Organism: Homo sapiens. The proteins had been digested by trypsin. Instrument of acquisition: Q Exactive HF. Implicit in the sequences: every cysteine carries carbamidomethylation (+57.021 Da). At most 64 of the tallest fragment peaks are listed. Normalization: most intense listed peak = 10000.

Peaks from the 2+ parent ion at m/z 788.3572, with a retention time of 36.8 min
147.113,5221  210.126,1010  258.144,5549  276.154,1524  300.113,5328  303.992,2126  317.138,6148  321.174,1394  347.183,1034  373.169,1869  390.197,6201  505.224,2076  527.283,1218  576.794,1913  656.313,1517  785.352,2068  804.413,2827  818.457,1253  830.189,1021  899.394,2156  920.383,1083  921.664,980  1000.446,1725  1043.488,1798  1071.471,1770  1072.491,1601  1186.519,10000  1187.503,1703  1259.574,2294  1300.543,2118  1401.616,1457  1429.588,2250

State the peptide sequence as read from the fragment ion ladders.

Neutral precursor mass: 1574.700 Da, from m/z 788.3572 at charge 2+.

Take water plus a proton (19.018) as the start and read the y series from the C-terminus:
y1 147.113: +128.095 = K
y2 276.154: +129.041 = E
y3 390.197: +114.043 = N
y4 505.224: +115.027 = D
y? 920.383: +415.159 = residues left unassigned
y? 1259.574: +339.191 = residues left unassigned
What remains between the final y ion and the whole peptide (MH+)? 316.13 = a mass that would fit C(+57.02) + R

b series read N-terminus first; origin at a proton (1.007):
b2 317.138: +316.131 = a mass that would fit C(+57.02) + R
b4 527.283: +210.145 = a mass that would fit L/I + P
b5 656.313: +129.030 = E
b6 785.352: +129.039 = E
b7 899.394: +114.042 = N
b8 1000.446: +101.052 = T
b9 1071.471: +71.025 = A
b11 1300.543: +229.072 = a mass that would fit D + N
b12 1429.588: +129.045 = E
From the last b ion up to MH+ less water: 128.11 = K

Combined: <316.131><210.145>EENTADNEK. These steps give only the mass of each gap.

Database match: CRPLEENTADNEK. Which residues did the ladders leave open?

C[Carbamidomethyl]R weighs 316.132, for the gap of 316.131.
PL weighs 210.137, for the gap of 210.145.
The peptide's calculated mass is 1574.699 Da.

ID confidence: 0.99
Annotation:
mz,ion
147.11,y_1
276.15,y_2
390.20,y_3
505.22,y_4
920.38,y_8
1259.57,y_11
317.14,b_2
527.28,b_4
656.31,b_5
785.35,b_6
899.39,b_7
1000.45,b_8
1071.47,b_9
1186.52,b_10
1300.54,b_11
1429.59,b_12
258.14,y_2-H2O
373.17,y_3-NH3
300.11,b_2-NH3
1043.49,a_9